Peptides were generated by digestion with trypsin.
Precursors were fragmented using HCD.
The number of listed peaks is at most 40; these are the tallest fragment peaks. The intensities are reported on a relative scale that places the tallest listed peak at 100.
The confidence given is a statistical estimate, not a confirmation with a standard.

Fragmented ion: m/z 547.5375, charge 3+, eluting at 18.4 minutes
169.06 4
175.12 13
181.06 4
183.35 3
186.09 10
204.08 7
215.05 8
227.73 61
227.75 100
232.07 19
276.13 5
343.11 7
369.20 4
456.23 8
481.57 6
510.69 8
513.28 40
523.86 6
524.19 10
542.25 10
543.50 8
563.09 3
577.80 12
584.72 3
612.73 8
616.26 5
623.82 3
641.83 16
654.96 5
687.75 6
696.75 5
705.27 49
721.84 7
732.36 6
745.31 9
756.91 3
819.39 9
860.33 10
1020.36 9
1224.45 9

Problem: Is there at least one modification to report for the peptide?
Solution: Yes. What should be reported: carbamidomethylation on C2, carbamidomethylation on C7 and carbamidomethylation on C10.

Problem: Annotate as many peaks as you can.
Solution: {"y1+ +R": 175.12, "y3+ +HG": 369.20, "y4+ +S": 456.23, "y5+ +C[Carbamidomethyl]": 616.26, "y6+ +E": 745.31, "y7+ +D": 860.33, "y8+ +C[Carbamidomethyl]": 1020.36, "y8++": 510.69, "y10+ +GF": 1224.45, "y10++": 612.73, "y12++ +GQ": 705.27, "y13+++ +C[Carbamidomethyl]": 523.86, "b2+ +AC[Carbamidomethyl]": 232.07, "y12-NH3++": 696.75, "a2+": 204.08, "y13+++ isotope": 524.19}

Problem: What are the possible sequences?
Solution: AC[Carbamidomethyl]GQGFC[Carbamidomethyl]DEC[Carbamidomethyl]SHGR, probability 0.99